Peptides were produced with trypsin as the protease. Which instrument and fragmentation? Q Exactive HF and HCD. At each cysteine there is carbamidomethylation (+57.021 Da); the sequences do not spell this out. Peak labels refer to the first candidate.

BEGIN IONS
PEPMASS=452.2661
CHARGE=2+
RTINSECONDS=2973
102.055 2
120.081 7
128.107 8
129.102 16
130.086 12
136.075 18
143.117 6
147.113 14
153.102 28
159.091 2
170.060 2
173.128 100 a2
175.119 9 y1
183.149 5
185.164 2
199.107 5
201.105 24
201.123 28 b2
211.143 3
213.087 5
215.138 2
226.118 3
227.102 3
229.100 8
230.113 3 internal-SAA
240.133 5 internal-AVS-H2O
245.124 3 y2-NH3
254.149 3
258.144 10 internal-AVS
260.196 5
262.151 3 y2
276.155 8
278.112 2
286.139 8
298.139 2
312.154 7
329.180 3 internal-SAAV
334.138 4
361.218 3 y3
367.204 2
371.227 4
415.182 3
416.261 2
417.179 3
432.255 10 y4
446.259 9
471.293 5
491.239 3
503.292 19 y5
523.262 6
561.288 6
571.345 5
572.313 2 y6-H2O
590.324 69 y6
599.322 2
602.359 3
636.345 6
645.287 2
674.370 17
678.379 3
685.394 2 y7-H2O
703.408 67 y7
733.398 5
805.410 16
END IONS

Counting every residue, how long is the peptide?
9 amino acid residues.

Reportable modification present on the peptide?
The answer is no.

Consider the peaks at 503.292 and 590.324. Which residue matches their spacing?
It works out to 87.032, which fits serine (S) (residue mass 87.032).

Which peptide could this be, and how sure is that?
- SIISAAVSR [99%]

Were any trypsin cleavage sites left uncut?
There are none.

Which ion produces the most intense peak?
Ion: a2. m/z: 173.128. Corresponds to the first 2 residues (SI), charge 1+, minus CO.